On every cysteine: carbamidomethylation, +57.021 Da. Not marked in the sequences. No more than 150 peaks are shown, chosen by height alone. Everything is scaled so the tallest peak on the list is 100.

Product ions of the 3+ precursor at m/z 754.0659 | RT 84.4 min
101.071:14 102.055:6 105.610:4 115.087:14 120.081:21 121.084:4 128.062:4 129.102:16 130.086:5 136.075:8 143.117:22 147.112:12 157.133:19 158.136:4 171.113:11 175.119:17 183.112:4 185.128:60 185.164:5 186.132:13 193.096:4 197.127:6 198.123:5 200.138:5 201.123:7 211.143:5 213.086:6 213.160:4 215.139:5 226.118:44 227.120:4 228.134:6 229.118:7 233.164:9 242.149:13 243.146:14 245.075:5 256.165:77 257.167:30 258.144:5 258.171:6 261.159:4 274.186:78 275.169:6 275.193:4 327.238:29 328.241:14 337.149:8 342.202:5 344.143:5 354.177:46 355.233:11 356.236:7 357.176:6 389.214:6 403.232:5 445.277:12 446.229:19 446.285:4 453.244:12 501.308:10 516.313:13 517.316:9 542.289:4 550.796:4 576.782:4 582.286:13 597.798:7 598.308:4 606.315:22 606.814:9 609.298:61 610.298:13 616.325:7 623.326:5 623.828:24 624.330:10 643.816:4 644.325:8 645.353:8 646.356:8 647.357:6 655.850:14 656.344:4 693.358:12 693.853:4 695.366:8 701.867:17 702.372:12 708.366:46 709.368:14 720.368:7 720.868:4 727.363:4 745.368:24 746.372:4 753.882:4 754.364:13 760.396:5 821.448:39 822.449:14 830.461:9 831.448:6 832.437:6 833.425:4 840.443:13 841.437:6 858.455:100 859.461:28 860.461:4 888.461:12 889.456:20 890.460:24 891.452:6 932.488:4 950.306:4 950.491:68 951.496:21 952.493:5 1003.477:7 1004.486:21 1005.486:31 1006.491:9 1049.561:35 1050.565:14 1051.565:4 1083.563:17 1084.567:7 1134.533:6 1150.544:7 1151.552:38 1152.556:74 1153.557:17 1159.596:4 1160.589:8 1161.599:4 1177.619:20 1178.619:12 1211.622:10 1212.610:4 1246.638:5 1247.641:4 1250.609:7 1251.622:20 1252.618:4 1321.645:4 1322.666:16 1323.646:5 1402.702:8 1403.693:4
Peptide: KSSVVDEIPQQVELVYGDVR (99%)
Mods: none; Elemental formula: C99H162N26O34; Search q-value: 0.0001; Neutral mass: 2259.176 Da
What each peak is: 101.071 Imm-Q, 102.055 Imm-E, 136.075 Imm-Y, 175.119 y1, 185.164 internal-LV-28, 198.123 b2-18, 200.138 internal-QV-28, 201.123 internal-VE-28, 211.143 internal-IP, 213.160 internal-LV, 226.118 internal-PQ, 227.120 internal-PQ iso1, 228.134 internal-QV, 229.118 internal-VE, 242.149 b5-18(2+), 245.075 internal-DE, 274.186 y2, 275.169 a3, 342.202 internal-VEL, 344.143 internal-VDE, 354.177 internal-PQQ, 357.176 internal-QVE, 389.214 y3, 453.244 internal-PQQV, 542.289 b10(2+), 582.286 internal-PQQVE, 597.798 b11-17(2+), 606.315 b11(2+), 606.814 b11(2+) iso1, 609.298 y5, 610.298 y5 iso1, 616.325 b6, 655.850 b12(2+), 693.358 y12-17(2+), 695.366 internal-PQQVEL, 701.867 y12(2+), 702.372 y12(2+) iso1, 708.366 y6, 709.368 y6 iso1, 720.368 b13(2+), 720.868 b13(2+) iso1, 727.363 b7-18, 745.368 b7, 746.372 b7 iso1, 821.448 y7, 822.449 y7 iso1, 830.461 a8, 840.443 b8-18, 858.455 b8, 859.461 b8 iso1, 860.461 b8 iso2, 932.488 y8-18, 950.491 y8, 951.496 y8 iso1, 952.493 y8 iso2, 1049.561 y9, 1050.565 y9 iso1, 1051.565 y9 iso2, 1083.563 b10, 1084.567 b10 iso1, 1159.596 y10-18, 1160.589 y10-17, 1161.599 y10-17 iso1, 1177.619 y10, 1178.619 y10 iso1, 1211.622 b11
Apparently also in the isolation window: LAAVFDGWEAGLQK (2+, m/z 752.89): 147.112 y1, 185.128 b2, 256.165 b3, 355.233 b4, 445.277 y4, 516.313 y5, 645.353 y6, 1003.477 y9, 1150.544 y10

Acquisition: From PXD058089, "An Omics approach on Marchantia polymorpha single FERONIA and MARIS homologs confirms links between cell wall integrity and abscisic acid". The sample is from Marchantia polymorpha. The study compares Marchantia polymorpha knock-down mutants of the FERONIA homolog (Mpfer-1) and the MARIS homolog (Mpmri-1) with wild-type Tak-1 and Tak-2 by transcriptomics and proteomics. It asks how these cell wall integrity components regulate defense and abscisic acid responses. The sample: run type: fraction series; material: thallus with rhizoids; pooled conditions: Tak-1, Tak-2, Mpfer-1, Mpmri-1; extract: strong cation exchange fractionation; fraction: SCX fraction 7. Digestion was done with trypsin. Instrument = Q Exactive Plus; fragmentation = HCD.